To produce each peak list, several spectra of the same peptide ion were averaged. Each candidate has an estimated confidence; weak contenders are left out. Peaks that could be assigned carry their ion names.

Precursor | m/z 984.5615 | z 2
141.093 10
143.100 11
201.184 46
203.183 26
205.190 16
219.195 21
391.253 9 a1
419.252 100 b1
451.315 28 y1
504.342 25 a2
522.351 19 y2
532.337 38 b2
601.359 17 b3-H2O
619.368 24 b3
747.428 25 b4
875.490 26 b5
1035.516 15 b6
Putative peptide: [iTRAQ8plex]-NLSQQC[Carbamidomethyl]LNALAK[iTRAQ8plex] (prob. 0.99)
Mods: an iTRAQ 8-plex tag on the N-terminus, carbamidomethylation on C6 and an iTRAQ 8-plex tag on K12; Bond coverage: 8 of 11; Stretches of unproven order: L7-L10

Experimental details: The sample material stems from Arabidopsis thaliana. Precursor fragmentation: HCD.